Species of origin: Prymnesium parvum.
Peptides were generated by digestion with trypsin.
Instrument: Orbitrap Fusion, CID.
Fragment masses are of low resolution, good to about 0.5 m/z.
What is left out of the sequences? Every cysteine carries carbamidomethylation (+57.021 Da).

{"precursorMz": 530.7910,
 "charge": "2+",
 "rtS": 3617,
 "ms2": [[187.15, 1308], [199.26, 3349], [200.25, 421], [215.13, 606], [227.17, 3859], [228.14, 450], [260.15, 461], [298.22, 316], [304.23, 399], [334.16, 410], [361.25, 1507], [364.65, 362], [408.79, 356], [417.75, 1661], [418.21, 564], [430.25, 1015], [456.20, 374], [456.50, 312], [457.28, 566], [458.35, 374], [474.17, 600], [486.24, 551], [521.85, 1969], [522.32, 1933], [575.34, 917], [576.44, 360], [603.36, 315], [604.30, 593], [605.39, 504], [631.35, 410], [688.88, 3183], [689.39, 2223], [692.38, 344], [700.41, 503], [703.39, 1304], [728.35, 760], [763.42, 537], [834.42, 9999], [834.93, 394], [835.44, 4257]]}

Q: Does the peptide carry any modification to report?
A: Negative.

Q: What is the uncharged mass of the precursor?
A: The calculation (m/z − 1.00728) × 2 returns 1059.567 Da.

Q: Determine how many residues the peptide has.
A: The peptide has 9 residues.

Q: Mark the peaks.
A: 199.26 -> a2 | 227.17 -> b2 | 304.23 -> y2 | 361.25 -> y3 | 417.75 -> y7++ | 456.20 -> y4-H2O | 457.28 -> y4-NH3 | 486.24 -> b4 | 521.85 -> precursor-H2O++ | 575.34 -> y5 | 576.44 -> y5 13C | 700.41 -> b6 | 703.39 -> y6 | 834.42 -> y7

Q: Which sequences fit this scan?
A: LIMQTIGER, probability 99%

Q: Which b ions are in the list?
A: b2, b4 and b6.